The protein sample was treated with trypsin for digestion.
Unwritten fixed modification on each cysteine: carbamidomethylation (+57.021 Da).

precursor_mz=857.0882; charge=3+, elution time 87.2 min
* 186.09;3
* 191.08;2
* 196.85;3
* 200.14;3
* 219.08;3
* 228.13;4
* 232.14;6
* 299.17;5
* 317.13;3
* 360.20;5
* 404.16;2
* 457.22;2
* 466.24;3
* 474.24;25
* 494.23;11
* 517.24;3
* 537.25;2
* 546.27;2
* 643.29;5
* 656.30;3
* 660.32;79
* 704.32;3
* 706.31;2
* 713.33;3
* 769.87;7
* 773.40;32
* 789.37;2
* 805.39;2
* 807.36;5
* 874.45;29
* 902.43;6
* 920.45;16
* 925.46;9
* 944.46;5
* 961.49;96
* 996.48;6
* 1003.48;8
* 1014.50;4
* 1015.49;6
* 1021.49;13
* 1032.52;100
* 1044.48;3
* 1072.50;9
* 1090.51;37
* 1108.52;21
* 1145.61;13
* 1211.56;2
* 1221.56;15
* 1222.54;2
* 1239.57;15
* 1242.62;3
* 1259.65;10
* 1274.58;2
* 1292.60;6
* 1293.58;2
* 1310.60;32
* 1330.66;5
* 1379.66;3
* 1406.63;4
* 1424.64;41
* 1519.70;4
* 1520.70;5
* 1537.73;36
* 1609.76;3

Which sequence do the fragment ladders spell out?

Precursor m/z = 857.0882, charge = 3+, neutral mass = 2568.243 Da.

y series, read from the C-terminus, starting from water plus a proton (19.018):
y2 232.14: +213.12 = a gap that fits G + R, or N + V (order open)
y3 360.20: +128.06 = Q
y4 474.24: +114.04 = N
y5 660.32: +186.08 = W
y6 773.40: +113.08 = L/I
y7 874.45: +101.05 = T
y8 961.49: +87.04 = S
y9 1032.52: +71.03 = A
y10 1145.61: +113.09 = L/I
y11 1259.65: +114.04 = N
Last y ion to whole peptide (MH+): 1309.60 = residues not identified by this step

The b ions, taken from the N-terminus, build up from a proton (1.007):
b ion 494.23: +493.22 = residues not identified by this step
b ion 706.31: +212.08 = a gap that fits D + P (order open)
b ion 807.36: +101.05 = T
b ion 920.45: +113.09 = L/I
b ion 1021.49: +101.04 = T
b ion 1108.52: +87.03 = S
b ion 1239.57: +131.05 = M
b ion 1310.60: +71.03 = A
b ion 1424.64: +114.04 = N
b ion 1537.73: +113.09 = L/I

What the steps support is [493.22 Da][212.08 Da]TLTSMANLASTLWNQ[213.12 Da]; they leave the rest open. Each L may be isoleucine.

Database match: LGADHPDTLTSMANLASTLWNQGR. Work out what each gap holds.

493.22 = LGADH (calculated 493.228)
212.08 = PD (calculated 212.080)
213.12 = GR (calculated 213.123)
Calculated mass 2568.239 Da; observed 2568.243 Da.

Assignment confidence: 0.99
Matched peaks: 186.09 is int. AN; 191.08 is int. SM-CO; 200.14 is int. NL-CO; 219.08 is int. SM; 228.13 is int. NL; 232.14 is y2+; 299.17 is int. ANL; 317.13 is int. MAN; 360.20 is y3+; 404.16 is int. SMAN; 457.22 is y4-NH3+; 466.24 is a5+; 474.24 is y4+; 494.23 is b5+; 643.29 is y5-NH3+; 660.32 is y5+; 704.32 is b14-NH3++; 706.31 is b7+; 773.40 is y6+; 807.36 is b8+; 874.45 is y7+; 902.43 is b9-H2O+; 920.45 is b9+; 944.46 is y8-NH3+; 961.49 is y8+; 1003.48 is b10-H2O+; 1014.50 is y9-H2O+; 1015.49 is y9-NH3+; 1021.49 is b10+; 1032.52 is y9+; 1090.51 is b11-H2O+; 1108.52 is b11+; 1145.61 is y10+; 1221.56 is b12-H2O+; 1239.57 is b12+; 1242.62 is y11-NH3+; 1259.65 is y11+; 1292.60 is b13-H2O+; 1310.60 is b13+; 1406.63 is b14-H2O+; 1424.64 is b14+; 1519.70 is b15-H2O+; 1520.70 is b15-NH3+; 1537.73 is b15+